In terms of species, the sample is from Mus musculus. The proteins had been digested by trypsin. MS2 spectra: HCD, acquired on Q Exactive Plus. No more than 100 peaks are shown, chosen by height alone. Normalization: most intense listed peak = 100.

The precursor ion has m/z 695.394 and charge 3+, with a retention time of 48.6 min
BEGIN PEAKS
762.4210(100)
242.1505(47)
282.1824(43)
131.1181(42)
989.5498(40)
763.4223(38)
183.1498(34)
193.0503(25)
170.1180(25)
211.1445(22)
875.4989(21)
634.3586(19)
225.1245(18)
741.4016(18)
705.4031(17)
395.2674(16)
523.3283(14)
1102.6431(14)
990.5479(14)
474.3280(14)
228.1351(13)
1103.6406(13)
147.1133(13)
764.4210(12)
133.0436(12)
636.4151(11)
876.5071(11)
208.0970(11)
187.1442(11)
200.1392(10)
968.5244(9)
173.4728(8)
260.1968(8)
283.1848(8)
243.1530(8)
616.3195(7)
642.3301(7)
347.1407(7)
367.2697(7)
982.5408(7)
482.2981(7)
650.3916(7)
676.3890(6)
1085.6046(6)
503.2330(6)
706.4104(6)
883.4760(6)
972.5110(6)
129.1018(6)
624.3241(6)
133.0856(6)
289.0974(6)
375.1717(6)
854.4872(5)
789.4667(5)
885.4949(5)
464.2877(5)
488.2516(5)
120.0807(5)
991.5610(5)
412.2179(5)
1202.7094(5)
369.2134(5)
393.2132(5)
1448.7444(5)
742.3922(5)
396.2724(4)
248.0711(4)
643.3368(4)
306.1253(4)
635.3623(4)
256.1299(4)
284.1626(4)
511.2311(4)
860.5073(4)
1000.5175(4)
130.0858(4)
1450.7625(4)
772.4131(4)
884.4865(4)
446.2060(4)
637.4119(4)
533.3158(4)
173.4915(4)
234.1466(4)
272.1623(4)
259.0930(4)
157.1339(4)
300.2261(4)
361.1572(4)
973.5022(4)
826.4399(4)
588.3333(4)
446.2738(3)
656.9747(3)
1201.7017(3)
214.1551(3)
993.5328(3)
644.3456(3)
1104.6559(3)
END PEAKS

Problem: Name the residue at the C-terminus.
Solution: Lysine, symbol K.

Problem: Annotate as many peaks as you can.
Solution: y1 = 147.11; y2 = 260.20; y3 = 474.33; y4 = 634.36; y5 = 705.40; y6 = 762.42; y7 = 875.50; y8 = 989.55; y9 = 1102.64; y10 = 1201.70; y12 = 1448.74; b2 = 242.15; b5 = 523.33; b6 = 636.42; b8 = 883.48; b9 = 982.54; y1-H2O = 129.10; y1-NH3 = 130.09; y8-NH3 = 972.51; y9-NH3 = 1085.60; y13-H2O^2 = 772.41; b2-NH3 = 225.12; a2 = 214.16; int(ALS) = 272.16; int(PIA) = 282.18; int(GAC[Carbamidomethyl]) = 289.10; int(SC[Carbamidomethyl]V) = 347.14; int(LSC[Carbamidomethyl]) = 361.16; int(PIAL) = 395.27; int(AC[Carbamidomethyl]K[hydroxyisobutyryl]) = 446.21; int(PIALS) = 482.30; int(C[Carbamidomethyl]K[hydroxyisobutyryl]L) = 488.25; int(GAC[Carbamidomethyl]K[hydroxyisobutyryl]) = 503.23; int(PIALSC[Carbamidomethyl]) = 642.33; imm C(cam) = 133.04; b2 M+1 = 243.15; int(PIA) M+1 = 283.18; int(PIAL) M+1 = 396.27; y4 M+1 = 635.36; int(PIALSC[Carbamidomethyl]) M+1 = 643.34; int(PIALSC[Carbamidomethyl]) M+2 = 644.35; y5 M+1 = 706.41; y6 M+1 = 763.42; y6 M+2 = 764.42; y7 M+1 = 876.51; b8 M+1 = 884.49; y8 M+1 = 990.55; y9 M+1 = 1103.64; y10 M+1 = 1202.71

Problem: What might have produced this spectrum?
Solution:
1) LQPIALSC[Carbamidomethyl]VLNIGAC[Carbamidomethyl]K[hydroxyisobutyryl]LK (prob. 0.90)